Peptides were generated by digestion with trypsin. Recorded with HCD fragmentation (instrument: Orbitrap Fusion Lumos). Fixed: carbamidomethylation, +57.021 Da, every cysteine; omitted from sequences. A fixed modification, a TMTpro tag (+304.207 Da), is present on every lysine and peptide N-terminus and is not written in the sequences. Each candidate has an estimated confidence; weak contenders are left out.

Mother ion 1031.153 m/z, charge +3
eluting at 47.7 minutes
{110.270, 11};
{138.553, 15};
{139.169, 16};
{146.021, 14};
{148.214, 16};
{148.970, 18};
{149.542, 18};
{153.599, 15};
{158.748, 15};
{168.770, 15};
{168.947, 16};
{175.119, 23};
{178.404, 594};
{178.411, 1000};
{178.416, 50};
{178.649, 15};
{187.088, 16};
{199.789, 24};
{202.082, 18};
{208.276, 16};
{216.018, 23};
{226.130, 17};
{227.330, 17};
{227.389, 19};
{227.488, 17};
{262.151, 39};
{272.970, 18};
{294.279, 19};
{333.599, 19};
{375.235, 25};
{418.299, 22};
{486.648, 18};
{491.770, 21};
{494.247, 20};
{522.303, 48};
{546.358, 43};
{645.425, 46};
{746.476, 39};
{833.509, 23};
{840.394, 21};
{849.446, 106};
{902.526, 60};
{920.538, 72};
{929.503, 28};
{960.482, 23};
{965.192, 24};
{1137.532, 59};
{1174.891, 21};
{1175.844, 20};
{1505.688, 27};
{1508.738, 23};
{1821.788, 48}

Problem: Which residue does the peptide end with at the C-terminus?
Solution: The residue is arginine (R).

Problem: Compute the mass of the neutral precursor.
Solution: 3090.437 Da, from (m/z − 1.00728) × 3.

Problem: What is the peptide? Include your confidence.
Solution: LQVTSSPNCTDM[Oxidation]SNVCQPTEFISR, 0.99

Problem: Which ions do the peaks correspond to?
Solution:
y1: 175.119
y2: 262.151
y3: 375.235
b1: 418.299
y4: 522.303
b2: 546.358
b3: 645.425
b4: 746.476
b5: 833.509
y7: 849.446
b6-H2O: 902.526
b6: 920.538
y8-NH3: 960.482
y9: 1137.532

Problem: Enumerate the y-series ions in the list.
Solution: y1, y2, y3, y4, y7 and y9.

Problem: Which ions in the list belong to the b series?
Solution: b1, b2, b3, b4, b5 and b6.

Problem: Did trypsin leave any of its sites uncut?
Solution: The peptide contains none.

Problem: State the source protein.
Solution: Aryl hydrocarbon receptor nuclear translocator (ARNT, P27540), residues 343 to 366.